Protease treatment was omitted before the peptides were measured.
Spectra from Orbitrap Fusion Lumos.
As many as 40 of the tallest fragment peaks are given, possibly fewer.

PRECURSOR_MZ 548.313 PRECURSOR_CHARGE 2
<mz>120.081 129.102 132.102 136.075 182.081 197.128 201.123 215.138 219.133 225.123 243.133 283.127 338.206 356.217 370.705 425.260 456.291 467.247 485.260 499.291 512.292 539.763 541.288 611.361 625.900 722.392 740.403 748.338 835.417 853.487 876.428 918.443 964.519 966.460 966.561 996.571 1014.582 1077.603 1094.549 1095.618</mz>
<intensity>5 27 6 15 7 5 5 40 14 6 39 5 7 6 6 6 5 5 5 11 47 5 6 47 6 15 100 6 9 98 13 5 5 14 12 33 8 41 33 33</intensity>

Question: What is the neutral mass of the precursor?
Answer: 1094.611 Da, where the mass equals 2 times (m/z − 1.00728).

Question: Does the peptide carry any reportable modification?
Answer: Negative.

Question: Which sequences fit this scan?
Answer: ELIEVSHRL
Confidence: 99%
Other contenders: n/a

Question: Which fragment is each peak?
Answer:
132.102  y1
215.138  a2
225.123  b2-H2O
243.133  b2
338.206  b3-H2O
356.217  b3
370.705  y6++
425.260  y3
467.247  b4-H2O
485.260  b4
512.292  y4
611.361  y5
722.392  y6-H2O
740.403  y6
853.487  y7
964.519  b8
1095.618  prec

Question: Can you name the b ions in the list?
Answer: b2, b3, b4 and b8.

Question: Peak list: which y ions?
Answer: y1, y3, y4, y5, y6 and y7.